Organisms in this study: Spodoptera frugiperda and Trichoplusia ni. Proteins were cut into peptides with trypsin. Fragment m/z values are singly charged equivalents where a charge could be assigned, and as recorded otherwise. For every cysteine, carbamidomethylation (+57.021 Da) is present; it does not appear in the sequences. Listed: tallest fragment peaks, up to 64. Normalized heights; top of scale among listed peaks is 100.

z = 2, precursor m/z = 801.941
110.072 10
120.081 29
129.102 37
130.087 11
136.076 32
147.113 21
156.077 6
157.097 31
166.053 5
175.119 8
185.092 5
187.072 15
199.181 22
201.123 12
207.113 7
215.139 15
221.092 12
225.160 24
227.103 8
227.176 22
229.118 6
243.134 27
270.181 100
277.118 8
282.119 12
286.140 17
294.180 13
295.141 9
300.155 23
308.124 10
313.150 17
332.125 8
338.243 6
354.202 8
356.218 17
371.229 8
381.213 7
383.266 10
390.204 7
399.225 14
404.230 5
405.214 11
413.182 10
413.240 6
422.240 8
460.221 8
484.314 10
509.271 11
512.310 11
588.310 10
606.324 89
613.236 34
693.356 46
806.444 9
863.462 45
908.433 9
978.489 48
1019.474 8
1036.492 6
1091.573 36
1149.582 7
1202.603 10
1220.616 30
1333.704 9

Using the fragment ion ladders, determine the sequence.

Precursor m/z 801.941, charge 2+, neutral mass 1601.867 Da.

The y ladder begins at 19.018 (water plus a proton) and is read from the C-terminus:
y1 147.113: +128.095 = K
y2 294.180: +147.067 = F
y3 422.240: +128.060 = Q
y4 509.271: +87.031 = S
y5 606.324: +97.053 = P
y6 693.356: +87.032 = S
y7 806.444: +113.088 = L/I
y8 863.462: +57.018 = G
y9 978.489: +115.027 = D
y10 1091.573: +113.084 = L/I
y11 1220.616: +129.043 = E
y12 1333.704: +113.088 = L/I
Last y -> MH+ (whole peptide): 269.17 = maybe L/I + R; order not shown

b ions in order from the N-terminus, measured from a proton (1.007):
b(n) 157.097: +156.090 = maybe R, or G + V; order not shown
b(n) 270.181: +113.084 = L/I
b(n) 383.266: +113.085 = L/I
b(n) 512.310: +129.044 = E

The steps fix [156.090]LLELDGLSPSQFK, where a mass stands for residues that they leave open. Each L may be isoleucine.

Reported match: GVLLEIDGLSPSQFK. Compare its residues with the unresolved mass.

156.090 Da is GV, whose residues add up to 156.090.
The whole peptide comes to 1601.866 Da, against 1601.867 measured.

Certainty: near certain, 99%
Assignments: y1+ = 147.113; y2+ = 294.180; y3+ = 422.240; y4+ = 509.271; y5+ = 606.324; y6+ = 693.356; y7+ = 806.444; y8+ = 863.462; y9+ = 978.489; y10+ = 1091.573; y11+ = 1220.616; y12+ = 1333.704; b2+ = 157.097; b3+ = 270.181; b4+ = 383.266; b5+ = 512.310; y1-NH3+ = 130.087; y3-H2O+ = 404.230; y3-NH3+ = 405.214; y5-H2O+ = 588.310; y11-H2O+ = 1202.603; a2+ = 129.102; a5+ = 484.314; SP internal = 185.092; LL-CO internal = 199.181; LS internal = 201.123; LE-CO internal = 215.139; LL internal = 227.176; ID internal = 229.118; LE internal = 243.134; IDG internal = 286.140; PSQ-H2O internal = 295.141; PSQ internal = 313.150; LLE internal = 356.218; IDGL internal = 399.225; PSQF internal = 460.221; imm. F = 120.081